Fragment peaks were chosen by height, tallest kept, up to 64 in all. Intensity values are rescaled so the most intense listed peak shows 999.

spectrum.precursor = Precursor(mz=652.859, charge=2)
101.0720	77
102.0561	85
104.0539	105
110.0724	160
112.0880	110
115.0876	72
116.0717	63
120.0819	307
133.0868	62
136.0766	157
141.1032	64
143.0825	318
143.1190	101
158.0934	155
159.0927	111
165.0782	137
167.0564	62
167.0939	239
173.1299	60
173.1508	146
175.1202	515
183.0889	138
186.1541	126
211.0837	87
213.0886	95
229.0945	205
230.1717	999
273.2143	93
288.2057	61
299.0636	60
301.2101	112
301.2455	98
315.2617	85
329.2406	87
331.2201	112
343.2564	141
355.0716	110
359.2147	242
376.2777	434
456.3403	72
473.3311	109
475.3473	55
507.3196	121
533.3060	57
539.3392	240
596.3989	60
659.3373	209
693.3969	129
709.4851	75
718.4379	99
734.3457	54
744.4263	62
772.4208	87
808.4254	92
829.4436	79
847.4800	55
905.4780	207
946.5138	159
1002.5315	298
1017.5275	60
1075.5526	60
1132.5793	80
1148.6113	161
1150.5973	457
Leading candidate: (+229.16)-EWNIGTSLR (confident)
Chemical formula: C55[13C]4H94N15[15N]O17
Calculated monoisotopic mass: 1303.7087 Da
Matched intensity: 33%
Backbone bonds with an ion: 6 of 8
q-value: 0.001
Peak identities:
101.0720	77 [none]
102.0561	85 [Imm-E]
104.0539	105 [none]
110.0724	160 [none]
112.0880	110 [Imm-R-NH3]
115.0876	72 [none]
116.0717	63 [none]
120.0819	307 [none]
133.0868	62 [none]
136.0766	157 [none]
141.1032	64 [none]
143.0825	318 [none]
143.1190	101 [none]
158.0934	155 [y1-NH3]
159.0927	111 [Imm-W]
165.0782	137 [none]
167.0564	62 [none]
167.0939	239 [none]
173.1299	60 [none]
173.1508	146 [none]
175.1202	515 [y1]
183.0889	138 [none]
186.1541	126 [none]
211.0837	87 [none]
213.0886	95 [none]
229.0945	205 [none]
230.1717	999 [cleaved tag]
273.2143	93 [none]
288.2057	61 [y2]
299.0636	60 [none]
301.2101	112 [none]
301.2455	98 [none]
315.2617	85 [none]
329.2406	87 [none]
331.2201	112 [a1]
343.2564	141 [none]
355.0716	110 [none]
359.2147	242 [b1]
376.2777	434 [none]
456.3403	72 [none]
473.3311	109 [none]
475.3473	55 [none]
507.3196	121 [none]
533.3060	57 [y5]
539.3392	240 [none]
596.3989	60 [none]
659.3373	209 [b3]
693.3969	129 [none]
709.4851	75 [none]
718.4379	99 [none]
734.3457	54 [none]
744.4263	62 [a4]
772.4208	87 [b4]
808.4254	92 [none]
829.4436	79 [b5]
847.4800	55 [none]
905.4780	207 [none]
946.5138	159 [y8]
1002.5315	298 [none]
1017.5275	60 [b7]
1075.5526	60 [none]
1132.5793	80 [none]
1148.6113	161 [none]
1150.5973	457 [none]

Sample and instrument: Material from Cupriavidus necator H16 was analysed. Conditions of this sample: strain: H16; material: cells. Enzyme used for proteolysis: trypsin. Acquired on Q Exactive. Peaks come from MaxQuant's processed lists, in which most multiply charged fragments are given as 1+.